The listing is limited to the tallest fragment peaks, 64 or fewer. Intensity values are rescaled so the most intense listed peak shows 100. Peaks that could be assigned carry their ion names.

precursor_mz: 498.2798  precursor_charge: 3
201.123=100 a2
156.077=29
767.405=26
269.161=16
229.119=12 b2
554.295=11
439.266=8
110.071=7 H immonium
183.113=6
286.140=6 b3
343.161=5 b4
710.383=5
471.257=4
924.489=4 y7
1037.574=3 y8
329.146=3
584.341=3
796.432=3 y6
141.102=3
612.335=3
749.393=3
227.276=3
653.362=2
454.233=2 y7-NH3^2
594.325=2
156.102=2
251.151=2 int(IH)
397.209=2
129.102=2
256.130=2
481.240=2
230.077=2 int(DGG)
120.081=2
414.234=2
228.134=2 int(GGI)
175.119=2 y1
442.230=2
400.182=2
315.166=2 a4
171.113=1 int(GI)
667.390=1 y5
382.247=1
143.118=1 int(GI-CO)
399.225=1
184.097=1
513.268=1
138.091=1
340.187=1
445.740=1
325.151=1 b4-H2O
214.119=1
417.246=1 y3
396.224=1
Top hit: IDGGILQEIHIER
Estimated confidence: strong
Mods: none
Formula: C65H109N19O21
Calculated monoisotopic mass: 1491.8045 Da
Intensity explained: 51%
Cleavages seen: 9 of 12
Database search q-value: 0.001
Cleavage: one end was not made by the enzyme

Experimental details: The protease here was trypsin. The technique used to fragment the peptides was HCD.